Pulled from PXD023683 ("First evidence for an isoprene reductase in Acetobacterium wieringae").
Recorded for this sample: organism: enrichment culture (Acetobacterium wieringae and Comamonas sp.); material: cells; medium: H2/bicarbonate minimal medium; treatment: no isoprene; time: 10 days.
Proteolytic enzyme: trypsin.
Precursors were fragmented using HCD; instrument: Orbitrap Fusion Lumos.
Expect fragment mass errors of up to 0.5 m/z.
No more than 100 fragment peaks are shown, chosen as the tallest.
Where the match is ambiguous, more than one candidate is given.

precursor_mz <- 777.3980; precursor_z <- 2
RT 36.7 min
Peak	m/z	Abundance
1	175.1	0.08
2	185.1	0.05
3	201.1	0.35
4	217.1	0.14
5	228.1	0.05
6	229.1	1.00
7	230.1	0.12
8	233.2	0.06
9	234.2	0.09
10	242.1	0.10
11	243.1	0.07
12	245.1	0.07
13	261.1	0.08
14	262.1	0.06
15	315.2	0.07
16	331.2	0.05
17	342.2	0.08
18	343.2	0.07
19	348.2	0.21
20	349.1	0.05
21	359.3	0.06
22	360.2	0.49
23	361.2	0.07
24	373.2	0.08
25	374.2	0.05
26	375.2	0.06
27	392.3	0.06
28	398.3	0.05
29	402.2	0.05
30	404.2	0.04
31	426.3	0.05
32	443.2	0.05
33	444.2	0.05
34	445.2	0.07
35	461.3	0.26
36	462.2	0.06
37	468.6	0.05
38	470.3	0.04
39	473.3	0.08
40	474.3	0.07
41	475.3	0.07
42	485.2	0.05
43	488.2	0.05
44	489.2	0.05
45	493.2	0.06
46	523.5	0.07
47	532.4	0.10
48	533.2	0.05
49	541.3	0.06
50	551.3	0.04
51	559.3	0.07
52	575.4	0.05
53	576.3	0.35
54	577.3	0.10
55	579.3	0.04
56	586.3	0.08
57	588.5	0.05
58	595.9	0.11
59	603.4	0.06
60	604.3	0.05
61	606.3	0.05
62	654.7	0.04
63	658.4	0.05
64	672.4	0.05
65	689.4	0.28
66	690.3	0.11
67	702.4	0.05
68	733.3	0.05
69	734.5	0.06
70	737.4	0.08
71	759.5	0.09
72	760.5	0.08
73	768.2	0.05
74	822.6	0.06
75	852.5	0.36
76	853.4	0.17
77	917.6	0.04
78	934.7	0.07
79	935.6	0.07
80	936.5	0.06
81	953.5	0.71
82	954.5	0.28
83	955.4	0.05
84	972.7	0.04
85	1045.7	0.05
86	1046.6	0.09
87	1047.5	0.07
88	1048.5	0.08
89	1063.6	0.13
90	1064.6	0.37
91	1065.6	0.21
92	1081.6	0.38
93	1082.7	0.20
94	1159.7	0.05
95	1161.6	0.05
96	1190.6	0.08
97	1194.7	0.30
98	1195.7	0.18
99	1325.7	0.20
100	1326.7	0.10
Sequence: VEMLQTYIDLNSK, high
Modified residues: none; Formula: C68H112N16O23S; Cleavages seen: 10 of 12; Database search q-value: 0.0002; Precursor neutral mass: 1552.781 Da; Order not shown by the fragments: V1-E2, S12-K13
Fragment ions:
201.1 → a2
217.1 → y2-NH3
229.1 → b2
234.2 → y2
331.2 → y3-NH3
342.2 → b3-H2O
348.2 → y3
360.2 → b3
361.2 → b3 iso1
445.2 → a4
461.3 → y4
462.2 → y4 iso1
473.3 → b4
532.4 → y9-H2O++
541.3 → y9++
559.3 → y5-NH3
576.3 → y5
577.3 → y5 iso1
672.4 → y6-NH3
689.4 → y6
690.3 → y6 iso1
702.4 → b6
852.5 → y7
853.4 → y7 iso1
953.5 → y8
954.5 → y8 iso1
1063.6 → y9-H2O
1064.6 → y9-NH3
1065.6 → y9-NH3 iso1
1081.6 → y9
1082.7 → y9 iso1
1194.7 → y10
1195.7 → y10 iso1
1325.7 → y11
1326.7 → y11 iso1